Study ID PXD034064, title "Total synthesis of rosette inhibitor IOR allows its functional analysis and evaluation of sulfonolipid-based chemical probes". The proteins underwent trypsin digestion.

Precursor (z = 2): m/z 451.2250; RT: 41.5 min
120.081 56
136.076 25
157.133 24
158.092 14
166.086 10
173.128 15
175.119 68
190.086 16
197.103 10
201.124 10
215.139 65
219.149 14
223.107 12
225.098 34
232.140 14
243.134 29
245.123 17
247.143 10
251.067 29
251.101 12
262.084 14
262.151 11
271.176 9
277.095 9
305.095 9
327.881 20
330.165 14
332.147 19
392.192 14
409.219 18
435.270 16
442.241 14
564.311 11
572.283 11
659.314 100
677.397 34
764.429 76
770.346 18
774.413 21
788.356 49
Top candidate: IESYFSR
Confidence: 99%
Other contenders: none found
PTMs: none
Molecular formula: C41H60N10O13
Precursor mass error: +1.5 ppm
Matched intensity: 55%
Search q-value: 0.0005
Residues the ladder does not order: none
Ions assigned: {"y5": 659.31, "y1": 175.12, "a2": 215.14, "Imm-F": 120.08, "y6": 788.36, "b2": 243.13, "Imm-Y": 136.08, "y3": 409.22, "y6-H2O": 770.35, "y2-NH3": 245.12, "y1-NH3": 158.09, "y3-NH3": 392.19, "b3": 330.17, "SY internal": 251.10, "SY-CO internal": 223.11, "y2": 262.15, "y4": 572.28}
Looks chimeric with: HSLEFLR (2+), giving b2 225.10, y3 435.27, y4 564.31, y5 677.40, y6 764.43